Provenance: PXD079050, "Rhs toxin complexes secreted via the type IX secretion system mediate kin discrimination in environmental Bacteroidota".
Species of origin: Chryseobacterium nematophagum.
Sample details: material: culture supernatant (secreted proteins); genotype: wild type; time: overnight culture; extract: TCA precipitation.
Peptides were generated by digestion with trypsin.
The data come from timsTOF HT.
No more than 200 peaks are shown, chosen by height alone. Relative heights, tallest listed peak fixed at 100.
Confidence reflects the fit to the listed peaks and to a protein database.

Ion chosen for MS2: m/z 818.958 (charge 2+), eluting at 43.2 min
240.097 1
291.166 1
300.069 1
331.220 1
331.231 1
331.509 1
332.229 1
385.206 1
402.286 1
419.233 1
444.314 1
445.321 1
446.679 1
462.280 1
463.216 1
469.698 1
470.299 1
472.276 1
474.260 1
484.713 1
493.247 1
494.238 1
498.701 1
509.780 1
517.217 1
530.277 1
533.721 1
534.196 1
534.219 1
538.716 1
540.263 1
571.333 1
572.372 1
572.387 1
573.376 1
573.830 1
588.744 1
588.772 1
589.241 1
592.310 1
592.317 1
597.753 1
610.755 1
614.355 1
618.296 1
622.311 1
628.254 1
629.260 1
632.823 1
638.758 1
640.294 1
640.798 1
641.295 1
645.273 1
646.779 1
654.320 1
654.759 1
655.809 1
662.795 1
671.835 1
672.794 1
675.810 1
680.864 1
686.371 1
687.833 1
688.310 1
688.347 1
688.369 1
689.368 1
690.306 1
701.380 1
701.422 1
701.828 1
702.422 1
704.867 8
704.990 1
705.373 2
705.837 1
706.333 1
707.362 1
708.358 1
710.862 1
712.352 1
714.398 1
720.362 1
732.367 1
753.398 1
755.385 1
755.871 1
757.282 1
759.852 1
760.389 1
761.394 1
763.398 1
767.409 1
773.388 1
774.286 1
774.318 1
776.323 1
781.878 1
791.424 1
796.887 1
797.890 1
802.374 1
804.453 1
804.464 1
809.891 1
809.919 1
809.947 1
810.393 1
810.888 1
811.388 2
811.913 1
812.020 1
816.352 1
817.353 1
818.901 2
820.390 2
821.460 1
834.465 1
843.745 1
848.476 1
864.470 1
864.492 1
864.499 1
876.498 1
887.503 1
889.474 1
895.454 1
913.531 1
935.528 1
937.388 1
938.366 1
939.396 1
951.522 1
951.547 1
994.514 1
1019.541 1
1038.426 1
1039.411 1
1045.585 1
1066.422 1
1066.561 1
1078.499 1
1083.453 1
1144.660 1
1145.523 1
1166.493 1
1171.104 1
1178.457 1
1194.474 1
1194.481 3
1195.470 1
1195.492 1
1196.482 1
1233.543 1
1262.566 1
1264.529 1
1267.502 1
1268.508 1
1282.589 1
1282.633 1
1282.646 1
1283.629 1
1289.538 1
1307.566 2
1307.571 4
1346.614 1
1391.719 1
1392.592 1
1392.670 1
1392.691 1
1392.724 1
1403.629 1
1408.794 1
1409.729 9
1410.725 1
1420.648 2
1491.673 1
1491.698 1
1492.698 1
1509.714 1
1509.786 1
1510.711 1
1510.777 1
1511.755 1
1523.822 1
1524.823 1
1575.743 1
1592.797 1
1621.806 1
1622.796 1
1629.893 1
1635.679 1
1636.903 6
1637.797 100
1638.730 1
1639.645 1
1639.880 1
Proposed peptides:
#1 LIKDTDFVIVTMNK, 60%
#2 other, 40%
Measured neutral mass: 1635.901 Da
Explained peaks:
- 470.299: b4
- 493.247: y4
- 592.310: y5
- 614.355: b11-H2O^2
- 632.823: y11-H2O^2
- 686.371: b6
- 688.369: y6-NH3
- 753.398: y13-H2O^2
- 804.464: y7
- 809.947: precursor-H2O^2
- 951.522: y8
- 1045.585: b9
- 1066.561: y9
- 1144.660: b10
- 1282.633: y11
- 1283.629: y11 iso1
- 1523.822: y13
- 1524.823: y13 iso1
- 1636.903: precursor